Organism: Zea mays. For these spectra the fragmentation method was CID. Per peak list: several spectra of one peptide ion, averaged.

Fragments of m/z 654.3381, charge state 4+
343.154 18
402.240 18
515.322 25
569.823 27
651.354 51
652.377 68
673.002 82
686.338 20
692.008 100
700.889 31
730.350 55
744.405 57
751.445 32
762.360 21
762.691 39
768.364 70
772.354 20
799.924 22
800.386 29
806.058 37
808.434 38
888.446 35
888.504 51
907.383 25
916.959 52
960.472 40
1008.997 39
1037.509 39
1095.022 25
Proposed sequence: VVINDGPSGC[Carbamidomethyl]QSVYHIHVHLLGGR (99%)
Formula: C114H180N36O33S | Theoretical neutral mass: 2613.3234 Da | Residues whose order the peaks leave open: H15-I16, L21-R24
Ion assignments: internal IND = 343.154, y4 = 402.240, y5 = 515.322, y10++ = 569.823, y11++ = 651.354, y6 = 652.377, y18+++ = 673.002, y19+++ = 692.008, y12++ = 700.889, y20+++ = 730.350, y13++ = 744.405, y7 = 751.445, y21+++ = 768.364, y14-NH3++ = 799.924, y22+++ = 806.058, y14++ = 808.434, y15++ = 888.446, y8 = 888.504, y16++ = 916.959, y17++ = 960.472, y18++ = 1008.997, y19++ = 1037.509, y20++ = 1095.022